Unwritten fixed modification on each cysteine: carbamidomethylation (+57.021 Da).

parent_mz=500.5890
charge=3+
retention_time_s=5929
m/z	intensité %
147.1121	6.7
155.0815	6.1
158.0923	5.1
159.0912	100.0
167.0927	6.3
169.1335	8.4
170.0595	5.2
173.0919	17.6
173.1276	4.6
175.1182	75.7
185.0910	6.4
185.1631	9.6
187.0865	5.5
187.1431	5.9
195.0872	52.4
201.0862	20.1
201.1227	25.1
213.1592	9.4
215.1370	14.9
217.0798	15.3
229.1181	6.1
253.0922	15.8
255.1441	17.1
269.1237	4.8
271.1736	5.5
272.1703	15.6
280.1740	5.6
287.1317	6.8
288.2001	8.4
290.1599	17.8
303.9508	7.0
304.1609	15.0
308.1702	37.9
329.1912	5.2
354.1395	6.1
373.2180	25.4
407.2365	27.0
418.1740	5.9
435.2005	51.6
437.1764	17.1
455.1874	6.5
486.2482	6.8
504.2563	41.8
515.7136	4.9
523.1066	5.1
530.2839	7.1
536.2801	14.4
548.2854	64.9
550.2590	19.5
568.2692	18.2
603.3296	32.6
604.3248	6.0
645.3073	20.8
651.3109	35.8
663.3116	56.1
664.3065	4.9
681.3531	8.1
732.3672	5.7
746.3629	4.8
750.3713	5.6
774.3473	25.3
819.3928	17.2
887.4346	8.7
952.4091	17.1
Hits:
- DHTTLLSEVMTPR | 0.99
Modified residues: none; Precursor error: +0.1 ppm; Source protein: Inosine-5'-monophosphate dehydrogenase 1 (IMPDH1, P20839); Protein's organism: Homo sapiens; Residues the ladder does not order: D1-H2
Peak identities:
  158.0923 y_1-NH3
  175.1182 y_1
  253.0922 b_2
  255.1441 y_2-NH3
  272.1703 y_2
  354.1395 b_3
  373.2180 y_3
  437.1764 b_4-H2O
  455.1874 b_4
  486.2482 y_4-H2O
  504.2563 y_4
  550.2590 b_5-H2O
  568.2692 b_5
  603.3296 y_5
  681.3531 b_6
  732.3672 y_6
  750.3713 b_7-H2O
  819.3928 y_7

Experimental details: The material is from Homo sapiens. The study asks how loss of the E3 ubiquitin ligase TRAF7, mutated in meningioma, rewires the proteome of primary meningeal cells. These shotgun proteome runs likely compare TRAF7 knockdown (shTRAF7) with GFP control knockdown (shGFP), in triplicate. Recorded for this sample: material: primary meningeal cells; extract: tryptic digest, total proteome. The protease here was trypsin. The instrument used was Q Exactive HF.